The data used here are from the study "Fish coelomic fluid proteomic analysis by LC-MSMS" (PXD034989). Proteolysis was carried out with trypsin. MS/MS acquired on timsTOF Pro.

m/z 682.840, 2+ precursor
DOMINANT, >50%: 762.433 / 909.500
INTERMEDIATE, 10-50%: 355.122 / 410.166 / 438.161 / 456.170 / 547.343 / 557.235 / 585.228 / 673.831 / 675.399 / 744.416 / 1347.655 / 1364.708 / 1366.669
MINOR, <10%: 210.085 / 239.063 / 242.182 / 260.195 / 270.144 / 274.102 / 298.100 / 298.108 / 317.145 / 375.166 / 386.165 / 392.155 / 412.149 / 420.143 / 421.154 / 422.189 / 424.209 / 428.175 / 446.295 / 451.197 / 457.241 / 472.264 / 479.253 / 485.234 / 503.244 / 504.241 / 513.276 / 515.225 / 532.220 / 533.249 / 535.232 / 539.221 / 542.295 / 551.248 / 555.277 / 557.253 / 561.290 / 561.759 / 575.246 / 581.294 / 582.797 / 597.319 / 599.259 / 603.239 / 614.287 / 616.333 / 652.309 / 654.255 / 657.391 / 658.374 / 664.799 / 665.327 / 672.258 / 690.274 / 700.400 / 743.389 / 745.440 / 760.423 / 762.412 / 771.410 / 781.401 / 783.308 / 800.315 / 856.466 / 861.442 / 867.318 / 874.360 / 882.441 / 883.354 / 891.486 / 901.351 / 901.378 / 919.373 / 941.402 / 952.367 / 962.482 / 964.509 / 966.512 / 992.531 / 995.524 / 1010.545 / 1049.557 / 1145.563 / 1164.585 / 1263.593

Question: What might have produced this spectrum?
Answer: (pyro)-QADGTFSQTSVLK
Confidence: 0.99
Also possible: -

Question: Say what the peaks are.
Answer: y2 at 260.195 | internal DGT at 274.102 | b3 at 298.100 | internal SQT at 317.145 | b4 at 355.122 | a5 at 428.175 | b5-H2O at 438.161 | y4 at 446.295 | b5 at 456.170 | y5 at 547.343 | a6 at 575.246 | y11-H2O 2+ at 582.797 | b6-H2O at 585.228 | b6 at 603.239 | y6-H2O at 657.391 | y6-NH3 at 658.374 | b7-H2O at 672.258 | p-H2O 2+ at 673.831 | y6 at 675.399 | b7 at 690.274 | y7-H2O at 744.416 | y7 at 762.433 | b8-H2O at 800.315 | y8-H2O at 891.486 | y8 at 909.500 | b9 at 919.373 | y9-H2O at 992.531 | y9 at 1010.545 | y10-H2O at 1049.557 | y11-H2O at 1164.585

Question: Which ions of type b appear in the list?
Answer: b3, b4, b5, b6, b7 and b9.